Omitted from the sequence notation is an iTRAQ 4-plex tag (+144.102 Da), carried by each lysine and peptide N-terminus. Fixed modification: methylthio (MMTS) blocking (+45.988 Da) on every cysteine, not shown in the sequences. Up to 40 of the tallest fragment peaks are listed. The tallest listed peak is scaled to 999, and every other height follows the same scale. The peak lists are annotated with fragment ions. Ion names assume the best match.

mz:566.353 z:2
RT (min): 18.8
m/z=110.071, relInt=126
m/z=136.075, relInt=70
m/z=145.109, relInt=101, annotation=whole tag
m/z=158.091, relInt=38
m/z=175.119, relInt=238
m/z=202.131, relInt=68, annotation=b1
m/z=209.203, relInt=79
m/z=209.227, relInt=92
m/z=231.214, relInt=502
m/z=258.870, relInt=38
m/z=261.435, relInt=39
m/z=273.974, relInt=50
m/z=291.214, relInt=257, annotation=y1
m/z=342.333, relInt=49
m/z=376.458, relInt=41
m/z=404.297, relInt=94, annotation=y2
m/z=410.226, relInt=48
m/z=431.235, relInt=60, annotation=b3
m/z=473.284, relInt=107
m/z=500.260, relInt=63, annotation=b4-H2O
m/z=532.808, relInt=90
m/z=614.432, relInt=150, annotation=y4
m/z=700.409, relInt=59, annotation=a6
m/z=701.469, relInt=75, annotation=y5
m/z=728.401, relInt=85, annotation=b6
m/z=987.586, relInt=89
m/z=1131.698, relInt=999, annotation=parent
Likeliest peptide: GTQSPLIK [firm]
Modified residues: only the fixed ones | Calculated monoisotopic mass: 1130.6903 Da | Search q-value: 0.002 | Measured neutral mass: 1130.691 Da | Residues whose order the peaks leave open: T2-Q3, P5-L6

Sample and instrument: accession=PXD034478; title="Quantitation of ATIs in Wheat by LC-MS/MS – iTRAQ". Organisms in this study: Triticum aestivum and Triticum turgidum subsp. durum. Flour extracted with 50% 1-propanol/Tris/DTT (total extractable protein), acetone precipitation, trypsin digestion, iTRAQ 4-plex labelling, high-pH RP fractionation into 12 fractions, nanoLC on PepMap C18 with Q Exactive HF DDA. Sample details: material: wholemeal flour (grain); extract: total extractable protein (50% 1-propanol, Tris-HCl, DTT), tryptic peptides; itraq mix: control cultivar (114, 116) and ATI-silenced line (115, 117). Enzymatic digestion was performed using trypsin. MS/MS acquired on Q Exactive HF.